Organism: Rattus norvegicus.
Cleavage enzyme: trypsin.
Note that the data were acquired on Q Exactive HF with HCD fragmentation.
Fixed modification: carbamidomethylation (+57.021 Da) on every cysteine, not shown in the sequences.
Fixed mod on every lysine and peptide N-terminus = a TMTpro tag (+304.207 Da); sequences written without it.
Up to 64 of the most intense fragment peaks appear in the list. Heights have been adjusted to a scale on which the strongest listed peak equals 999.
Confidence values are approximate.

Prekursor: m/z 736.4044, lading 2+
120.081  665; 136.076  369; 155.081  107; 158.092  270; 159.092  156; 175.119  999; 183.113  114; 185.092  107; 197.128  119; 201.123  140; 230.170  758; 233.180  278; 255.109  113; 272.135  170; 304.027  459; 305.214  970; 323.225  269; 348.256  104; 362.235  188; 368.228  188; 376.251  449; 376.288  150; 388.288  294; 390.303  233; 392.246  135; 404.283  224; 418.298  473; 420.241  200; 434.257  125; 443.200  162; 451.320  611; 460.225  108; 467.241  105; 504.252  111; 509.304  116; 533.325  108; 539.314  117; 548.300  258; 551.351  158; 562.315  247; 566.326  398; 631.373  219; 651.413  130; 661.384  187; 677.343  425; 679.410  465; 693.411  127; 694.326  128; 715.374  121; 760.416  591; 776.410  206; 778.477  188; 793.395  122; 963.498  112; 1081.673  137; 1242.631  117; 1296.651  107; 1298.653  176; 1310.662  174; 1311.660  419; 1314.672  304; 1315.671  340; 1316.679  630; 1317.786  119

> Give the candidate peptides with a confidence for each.
GFGIVFSNGNR
Probability correct: 99%

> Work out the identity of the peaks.
imm F = 120.081, y1-17 = 158.092, y1 = 175.119, y2-17 = 272.135, tag ion = 305.214, b1 = 362.235, y4-17 = 443.200, y4 = 460.225, b2 = 509.304, b3 = 566.326, a4 = 651.413, b4 = 679.410, y6 = 694.326, b5 = 778.477, y7 = 793.395, y9 = 963.498

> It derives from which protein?
Cytochrome P450 2C7 (Cyp2c7, P05179), residues 109 to 119 (shared; other genes: 5).

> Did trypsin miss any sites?
The peptide contains none.

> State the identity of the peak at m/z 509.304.
Ion: b2. m/z: 509.304. Corresponds to the first 2 residues (GF), charge 1+.